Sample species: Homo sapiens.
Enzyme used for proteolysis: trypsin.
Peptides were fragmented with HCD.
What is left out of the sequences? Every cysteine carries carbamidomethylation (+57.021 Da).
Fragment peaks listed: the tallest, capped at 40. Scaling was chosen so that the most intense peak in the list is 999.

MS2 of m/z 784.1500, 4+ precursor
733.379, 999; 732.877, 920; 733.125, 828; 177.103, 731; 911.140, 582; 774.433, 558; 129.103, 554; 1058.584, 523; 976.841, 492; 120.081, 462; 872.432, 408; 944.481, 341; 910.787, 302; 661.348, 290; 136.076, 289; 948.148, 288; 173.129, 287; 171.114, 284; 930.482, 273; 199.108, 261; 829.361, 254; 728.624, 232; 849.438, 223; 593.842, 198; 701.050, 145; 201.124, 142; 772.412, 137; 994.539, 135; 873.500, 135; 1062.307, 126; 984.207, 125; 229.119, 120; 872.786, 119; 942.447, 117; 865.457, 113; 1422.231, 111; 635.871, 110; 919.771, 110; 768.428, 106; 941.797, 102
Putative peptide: GFPTDATLDDIKEWLEDKGQVLNIQMR selected as M+1, probability 90%
Modifications: none; Molecular formula: C138H218N36O45S; Share of listed intensity explained: 56%; Protein: Lupus La protein (SSB, P05455); Observed mass: 3132.571 Da (M+1 peak)
Annotation:
ion	m/z
y5	661.348
y6 +L	774.433
y7 +V	873.500
y9 +GQ	1058.584
y10^2+ +K	593.842
y13^2+ +LED	772.412
y14^2+ +W	865.457
y23^3+	910.787
y24^3+ +T	944.481
y25^3+ +P	976.841
y25^4+	732.877
a2	177.103
immonium F	120.081
y25^4+ isotope	733.125
y25^4+ 2nd isotope	733.379